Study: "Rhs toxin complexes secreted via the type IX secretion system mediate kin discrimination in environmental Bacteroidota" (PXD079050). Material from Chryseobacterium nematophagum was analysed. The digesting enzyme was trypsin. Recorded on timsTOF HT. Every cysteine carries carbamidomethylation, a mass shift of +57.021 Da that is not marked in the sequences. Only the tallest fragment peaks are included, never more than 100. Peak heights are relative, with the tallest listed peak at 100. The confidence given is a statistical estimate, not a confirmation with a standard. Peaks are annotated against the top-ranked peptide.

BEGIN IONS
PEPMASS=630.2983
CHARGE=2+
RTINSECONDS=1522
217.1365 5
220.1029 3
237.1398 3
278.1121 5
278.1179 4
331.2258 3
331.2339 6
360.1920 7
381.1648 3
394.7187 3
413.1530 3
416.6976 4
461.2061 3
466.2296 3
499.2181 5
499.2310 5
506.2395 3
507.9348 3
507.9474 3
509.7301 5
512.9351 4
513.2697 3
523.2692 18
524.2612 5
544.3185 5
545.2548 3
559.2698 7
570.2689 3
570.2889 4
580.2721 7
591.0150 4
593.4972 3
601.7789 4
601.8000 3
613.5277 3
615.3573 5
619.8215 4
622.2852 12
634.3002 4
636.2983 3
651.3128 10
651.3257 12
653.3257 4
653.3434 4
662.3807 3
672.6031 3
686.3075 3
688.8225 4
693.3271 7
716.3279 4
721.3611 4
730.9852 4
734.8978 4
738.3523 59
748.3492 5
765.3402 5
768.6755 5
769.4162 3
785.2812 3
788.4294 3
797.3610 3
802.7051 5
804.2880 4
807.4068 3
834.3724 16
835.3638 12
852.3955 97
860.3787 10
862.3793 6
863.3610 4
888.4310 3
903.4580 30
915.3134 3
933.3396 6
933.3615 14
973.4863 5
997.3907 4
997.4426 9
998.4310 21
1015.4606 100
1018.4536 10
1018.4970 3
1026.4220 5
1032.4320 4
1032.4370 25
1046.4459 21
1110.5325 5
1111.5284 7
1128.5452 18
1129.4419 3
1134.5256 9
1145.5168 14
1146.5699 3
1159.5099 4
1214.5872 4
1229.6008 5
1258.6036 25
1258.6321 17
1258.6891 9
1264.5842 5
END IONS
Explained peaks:
| m/z | ion |
|---|---|
| 1015.4606 | y8+ |
| 852.3955 | y7+ |
| 738.3523 | y6+ |
| 998.4310 | y8-NH3+ |
| 1128.5452 | y9+ |
| 523.2692 | y4+ |
| 651.3257 | y5+ |
| 835.3638 | y7-NH3+ |
| 997.4426 | y8-H2O+ |
| 1111.5284 | y9-NH3+ |
| 278.1121 | internal YN |
| 499.2310 | y8-H2O++ |
| 1110.5325 | y9-H2O+ |
| 217.1365 | a2+ |
| 634.3002 | y5-NH3+ |
| 506.2395 | y4-NH3+ |
Putative peptide: MLYNSQYANR (prob. 0.99)
Elemental formula: C54H82N16O17S; Monoisotopic mass: 1258.5765 Da; Precursor mass error: +4.4 ppm; Bonds covered: 6 of 9; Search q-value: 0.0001